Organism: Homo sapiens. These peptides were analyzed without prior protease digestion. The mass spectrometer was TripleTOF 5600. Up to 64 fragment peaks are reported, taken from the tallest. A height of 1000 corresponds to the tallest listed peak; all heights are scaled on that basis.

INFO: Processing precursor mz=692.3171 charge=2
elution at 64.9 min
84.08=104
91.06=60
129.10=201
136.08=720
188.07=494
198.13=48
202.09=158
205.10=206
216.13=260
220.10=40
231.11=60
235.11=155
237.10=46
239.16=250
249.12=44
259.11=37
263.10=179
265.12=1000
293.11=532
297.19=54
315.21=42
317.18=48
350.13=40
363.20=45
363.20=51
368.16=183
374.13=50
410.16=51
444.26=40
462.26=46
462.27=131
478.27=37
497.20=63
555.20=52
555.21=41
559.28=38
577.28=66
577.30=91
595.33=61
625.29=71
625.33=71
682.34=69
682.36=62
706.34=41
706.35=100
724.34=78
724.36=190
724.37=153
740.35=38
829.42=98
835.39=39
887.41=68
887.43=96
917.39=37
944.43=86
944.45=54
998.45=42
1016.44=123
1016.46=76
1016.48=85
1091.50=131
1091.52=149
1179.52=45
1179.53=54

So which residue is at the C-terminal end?
The residue is tryptophan (W).

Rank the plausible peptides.
YEFDFSKVYW
Confidence in the match: 99%

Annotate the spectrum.
* 136.08 = imm. Y
* 205.10 = y1
* 216.13 = int(SK)
* 235.11 = int(FS)
* 263.10 = int(FD)
* 265.12 = a2
* 293.11 = b2
* 350.13 = int(DFS)
* 363.20 = int(FSK)
* 368.16 = y2
* 462.27 = int(FSKV)
* 478.27 = int(SKVY)
* 497.20 = int(FDFS)
* 555.21 = b4
* 595.33 = y4
* 682.36 = y5
* 829.42 = y6
* 917.39 = b7
* 944.45 = y7
* 998.45 = b8-H2O
* 1016.48 = b8
* 1091.52 = y8
* 1179.53 = b9

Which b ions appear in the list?
b2, b4, b7, b8 and b9.

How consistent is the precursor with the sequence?
The error is +1.0 ppm, given a calculated m/z of 692.3164.

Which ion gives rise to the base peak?
m/z 265.12 is identified as a2, representing the first 2 residues (YE), charge 1+, minus CO.

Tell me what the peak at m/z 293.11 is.
The ion at m/z 293.11 is b2, corresponding to the first 2 residues (YE), charge 1+.